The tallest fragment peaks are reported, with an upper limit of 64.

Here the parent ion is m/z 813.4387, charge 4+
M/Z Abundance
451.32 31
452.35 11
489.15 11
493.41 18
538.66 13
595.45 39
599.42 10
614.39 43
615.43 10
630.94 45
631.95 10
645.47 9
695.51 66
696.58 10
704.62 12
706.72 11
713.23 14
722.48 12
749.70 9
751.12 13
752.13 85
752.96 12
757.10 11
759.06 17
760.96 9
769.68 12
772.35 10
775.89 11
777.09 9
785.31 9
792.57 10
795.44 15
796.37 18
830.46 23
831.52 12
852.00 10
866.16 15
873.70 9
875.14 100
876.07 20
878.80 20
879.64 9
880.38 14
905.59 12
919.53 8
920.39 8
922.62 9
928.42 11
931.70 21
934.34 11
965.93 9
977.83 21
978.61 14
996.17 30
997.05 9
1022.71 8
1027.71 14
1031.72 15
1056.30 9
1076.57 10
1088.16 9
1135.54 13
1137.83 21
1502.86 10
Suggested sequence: [TMTpro]-EALAQC[Carbamidomethyl]VLAEIPQQVVGYFN[Deamidated]TYK[TMTpro]
Match probability: 95%
PTMs: a TMTpro tag on the N-terminus, carbamidomethylation on C6, deamidation on N20 and a TMTpro tag on K23
Formula: C136[13C]14H234N30[15N]4O43S
Calculated monoisotopic mass: 3249.7241 Da
Bond coverage: 11 of 22
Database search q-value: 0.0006
Neutral mass: 3249.726 Da
Residues whose order the peaks leave open: E1-V7, P12-Q14, Y18-F19, N20-T21
Peak assignments: 451.32 = y1, 452.35 = y1 isotope, 595.45 = b8(2+), 599.42 = y7(2+), 614.39 = y2, 615.43 = y2 isotope, 630.94 = b9(2+), 695.51 = b10(2+), 752.13 = b11(2+), 830.46 = y4, 831.52 = y4 isotope, 875.14 = y12(2+), 919.53 = b14-H2O(2+), 922.62 = y13-H2O(2+), 928.42 = b14(2+), 931.70 = y13(2+), 996.17 = y14(2+), 1022.71 = y15-H2O(2+), 1027.71 = b16(2+), 1031.72 = y15(2+), 1056.30 = b17(2+), 1076.57 = b7, 1088.16 = y16(2+), 1137.83 = y17(2+) or b18(2+), 1502.86 = b11

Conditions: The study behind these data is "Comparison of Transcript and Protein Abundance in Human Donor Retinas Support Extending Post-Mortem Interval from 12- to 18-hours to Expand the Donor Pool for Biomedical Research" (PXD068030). This one is from Homo sapiens. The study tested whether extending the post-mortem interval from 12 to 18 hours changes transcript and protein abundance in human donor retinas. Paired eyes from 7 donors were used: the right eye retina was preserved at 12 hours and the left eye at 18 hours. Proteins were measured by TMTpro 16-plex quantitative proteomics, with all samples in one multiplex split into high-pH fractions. Conditions of this sample: material: retina (macular punch inferior to fovea); mixed in multiplex: post-mortem interval 12 h and 18 h, 7 donors; fraction: high pH fraction 32% acetonitrile. Digest: trypsin. These are CID spectra acquired on Orbitrap Eclipse. Fragment masses are of low resolution, good to about 0.5 m/z.